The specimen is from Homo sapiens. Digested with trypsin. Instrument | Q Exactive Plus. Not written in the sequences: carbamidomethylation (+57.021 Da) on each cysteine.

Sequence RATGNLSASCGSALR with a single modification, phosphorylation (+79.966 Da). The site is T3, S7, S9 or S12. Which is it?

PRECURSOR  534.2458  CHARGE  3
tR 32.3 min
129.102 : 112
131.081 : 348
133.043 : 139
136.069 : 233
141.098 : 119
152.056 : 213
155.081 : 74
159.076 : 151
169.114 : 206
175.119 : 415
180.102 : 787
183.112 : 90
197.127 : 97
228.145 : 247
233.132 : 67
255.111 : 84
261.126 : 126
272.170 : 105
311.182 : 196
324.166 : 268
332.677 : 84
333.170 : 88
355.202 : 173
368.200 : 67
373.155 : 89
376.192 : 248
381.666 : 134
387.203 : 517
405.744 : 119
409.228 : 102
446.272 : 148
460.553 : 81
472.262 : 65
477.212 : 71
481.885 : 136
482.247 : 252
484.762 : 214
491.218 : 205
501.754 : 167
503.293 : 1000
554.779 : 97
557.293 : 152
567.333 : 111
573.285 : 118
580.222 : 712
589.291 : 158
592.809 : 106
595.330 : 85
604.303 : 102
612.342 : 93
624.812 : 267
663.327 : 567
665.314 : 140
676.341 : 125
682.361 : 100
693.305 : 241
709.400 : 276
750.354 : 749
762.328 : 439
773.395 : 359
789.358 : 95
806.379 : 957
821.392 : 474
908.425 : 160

The modification is placed on T3, which gives RAT(ph)GNLSASCGSALR. Ion(s) b5 at 580.222, b6 at 693.305 and y9 at 908.425: match for T3, no match for S7. There is a fit between b5 at 580.222, y7 at 750.354 and y8 at 821.392 and T3, and none between b5 at 580.222, y7 at 750.354 and y8 at 821.392 and S9. Supporting ion data: y5 at 503.293, b5 at 580.222 and y7 at 750.354. Fit: T3, not S12.

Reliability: almost certain, 99%
Fragment annotation:
* 131.081 = internal-SA-28
* 133.043 = imm(C(cam))
* 159.076 = internal-SA
* 175.119 = y1
* 228.145 = b2
* 311.182 = b3-98
* 368.200 = b4-98
* 381.666 = b7-18^2+
* 446.272 = y4
* 482.247 = b5-98
* 503.293 = y5
* 580.222 = b5
* 595.330 = b6-98
* 663.327 = y6
* 665.314 = a6
* 682.361 = b7-98
* 693.305 = b6
* 750.354 = y7
* 762.328 = b7-18
* 821.392 = y8
* 908.425 = y9